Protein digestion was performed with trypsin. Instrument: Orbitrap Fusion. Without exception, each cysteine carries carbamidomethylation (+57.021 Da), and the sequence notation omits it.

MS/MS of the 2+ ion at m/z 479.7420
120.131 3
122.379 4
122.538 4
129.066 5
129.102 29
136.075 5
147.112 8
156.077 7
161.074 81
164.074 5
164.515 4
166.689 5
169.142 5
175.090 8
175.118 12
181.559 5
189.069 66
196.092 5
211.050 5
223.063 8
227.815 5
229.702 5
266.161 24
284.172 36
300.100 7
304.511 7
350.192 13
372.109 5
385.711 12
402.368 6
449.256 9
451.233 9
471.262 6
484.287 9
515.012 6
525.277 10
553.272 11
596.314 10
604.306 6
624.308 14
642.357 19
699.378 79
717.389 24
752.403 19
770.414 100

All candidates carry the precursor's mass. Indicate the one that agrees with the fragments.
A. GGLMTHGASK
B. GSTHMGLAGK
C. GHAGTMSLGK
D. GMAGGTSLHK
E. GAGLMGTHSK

Pick D, GMAGGTSLHK.

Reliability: 99%
Peak annotations: 770.414: y8, 161.074: a2, 699.378: y7, 189.069: b2, 284.172: y2, 129.102: y1-H2O, 266.161: y2-H2O, 752.403: y8-H2O, 642.357: y6, 350.192: y7++, 385.711: y8++, 484.287: y4, 451.233: y9++, 147.112: y1, 129.066: int. AG